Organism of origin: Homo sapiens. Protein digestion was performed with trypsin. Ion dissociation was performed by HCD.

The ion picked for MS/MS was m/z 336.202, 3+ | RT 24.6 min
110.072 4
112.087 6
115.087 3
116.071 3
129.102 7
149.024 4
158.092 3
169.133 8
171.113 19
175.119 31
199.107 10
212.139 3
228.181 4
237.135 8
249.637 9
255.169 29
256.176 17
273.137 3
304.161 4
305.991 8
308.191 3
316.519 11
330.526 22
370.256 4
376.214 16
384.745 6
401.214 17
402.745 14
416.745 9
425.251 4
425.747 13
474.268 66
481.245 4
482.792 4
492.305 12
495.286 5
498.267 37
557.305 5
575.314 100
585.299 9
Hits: {"RVPRPPER": "99%"}
Formula: C43H75N17O11
Calculated mass: 1005.5832 Da
Share of listed intensity explained: 43%
Bonds covered: 6 of 7
Protein: Insulin receptor substrate 4 (IRS4, O14654)
Protein positions: 1221-1228
Observed mass: 1005.584 Da
Peak annotations:
110.072 4 unassigned
112.087 6 immonium R-NH3
115.087 3 unassigned
116.071 3 unassigned
129.102 7 unassigned
149.024 4 unassigned
158.092 3 y1-NH3
169.133 8 unassigned
171.113 19 unassigned
175.119 31 y1
199.107 10 unassigned
212.139 3 unassigned
228.181 4 a2
237.135 8 unassigned
249.637 9 y4++
255.169 29 b4++
256.176 17 b2
273.137 3 unassigned
304.161 4 y2
305.991 8 unassigned
308.191 3 unassigned
316.519 11 unassigned
330.526 22 p-NH3+++
370.256 4 unassigned
376.214 16 y6++
384.745 6 unassigned
401.214 17 y3
402.745 14 unassigned
416.745 9 b7++
425.251 4 unassigned
425.747 13 y7++
474.268 66 unassigned
481.245 4 y4-NH3
482.792 4 unassigned
492.305 12 b4-NH3
495.286 5 unassigned
498.267 37 y4
557.305 5 unassigned
575.314 100 unassigned
585.299 9 unassigned